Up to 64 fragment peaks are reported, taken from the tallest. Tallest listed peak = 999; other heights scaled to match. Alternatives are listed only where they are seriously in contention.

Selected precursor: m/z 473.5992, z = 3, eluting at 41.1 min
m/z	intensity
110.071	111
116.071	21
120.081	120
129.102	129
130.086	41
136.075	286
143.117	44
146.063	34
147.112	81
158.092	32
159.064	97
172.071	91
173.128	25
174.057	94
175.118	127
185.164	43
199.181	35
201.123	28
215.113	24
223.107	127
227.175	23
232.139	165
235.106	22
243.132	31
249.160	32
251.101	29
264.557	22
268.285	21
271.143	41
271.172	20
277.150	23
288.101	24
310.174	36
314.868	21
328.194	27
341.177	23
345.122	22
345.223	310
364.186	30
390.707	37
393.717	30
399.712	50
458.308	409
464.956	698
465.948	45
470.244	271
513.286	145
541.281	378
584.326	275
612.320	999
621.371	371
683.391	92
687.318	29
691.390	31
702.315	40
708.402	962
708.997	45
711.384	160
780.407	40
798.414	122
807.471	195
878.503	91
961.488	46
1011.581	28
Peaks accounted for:
136.08,immonium Y
158.09,y1-NH3
175.12,y1
199.18,internal LL-CO
215.11,y2-NH3
223.11,internal SY-CO
227.18,internal LL
232.14,y2
251.10,internal SY
271.14,b6++
328.19,y3-NH3
345.22,y3
364.19,internal SYL
390.71,b9-H2O++
399.71,b9++
458.31,y4
470.24,b5
513.29,a6
541.28,b6
584.33,a7
612.32,b7
621.37,y5
683.39,a8
708.40,y6
711.38,b8
780.41,b9-H2O
798.41,b9
807.47,y7
878.50,y8
961.49,b10
First choice: RAGQGAAVSYLLGR
Probability: 99%
Calculated monoisotopic mass: 1417.7790 Da | Precursor mass error: -2.3 ppm | Share of listed intensity explained: 73% | Bonds covered: 9 of 13 | Source protein: G patch domain and ankyrin repeat-containing protein 1 (GPANK1, O95872) | Protein's organism: Homo sapiens | Residues whose order the peaks leave open: R1-G5

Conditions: Sampled organism(s): Homo sapiens. Fragmentation | HCD.